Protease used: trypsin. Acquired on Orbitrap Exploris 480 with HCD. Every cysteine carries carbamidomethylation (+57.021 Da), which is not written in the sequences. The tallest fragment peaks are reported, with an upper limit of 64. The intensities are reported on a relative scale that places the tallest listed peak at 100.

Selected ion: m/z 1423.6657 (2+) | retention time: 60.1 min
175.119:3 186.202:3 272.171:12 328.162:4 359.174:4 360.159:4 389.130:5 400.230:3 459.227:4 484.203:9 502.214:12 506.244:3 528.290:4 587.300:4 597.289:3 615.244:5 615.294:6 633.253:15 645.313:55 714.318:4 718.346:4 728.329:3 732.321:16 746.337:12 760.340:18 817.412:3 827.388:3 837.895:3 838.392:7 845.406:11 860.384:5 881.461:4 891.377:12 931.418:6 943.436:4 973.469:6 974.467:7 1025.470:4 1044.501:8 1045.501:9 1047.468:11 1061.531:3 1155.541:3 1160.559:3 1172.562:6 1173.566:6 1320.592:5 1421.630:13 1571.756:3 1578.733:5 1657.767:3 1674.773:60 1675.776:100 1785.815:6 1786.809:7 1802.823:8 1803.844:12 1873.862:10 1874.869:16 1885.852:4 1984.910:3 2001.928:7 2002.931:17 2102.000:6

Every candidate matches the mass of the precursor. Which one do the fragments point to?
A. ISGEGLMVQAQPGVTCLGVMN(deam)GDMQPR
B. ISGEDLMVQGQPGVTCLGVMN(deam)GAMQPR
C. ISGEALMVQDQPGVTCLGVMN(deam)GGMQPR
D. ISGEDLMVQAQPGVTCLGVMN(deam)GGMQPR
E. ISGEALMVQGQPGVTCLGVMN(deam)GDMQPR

D
Matches (b and y ions) = 4 for A, 10 for B, 15 for C, 22 for D and 4 for E.

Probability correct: 99%
Marked peaks:
175.119  y1
272.171  y2
328.162  internal QAQ
359.174  internal MVQ
360.159  internal DLM
389.130  internal SGED
400.230  y3
459.227  internal DLMV
484.203  b5-H2O
502.214  b5
587.300  a6
597.289  b6-H2O
615.294  b6
645.313  y6
718.346  a7
728.329  b7-H2O
746.337  b7
760.340  y7
817.412  a8
827.388  b8-H2O
837.895  y16(2+)
845.406  b8
891.377  y8
973.469  b9
974.467  b9 iso1
1044.501  b10
1045.501  b10 iso1
1047.468  y10
1155.541  b11-NH3
1160.559  y11
1172.562  b11
1173.566  b11 iso1
1320.592  y12
1421.630  y13
1674.773  y16
1675.776  y16 iso1
1785.815  y17-NH3
1786.809  y17-NH3 iso1
1802.823  y17
1873.862  y18
1874.869  y18 iso1
1984.910  y19-NH3
2001.928  y19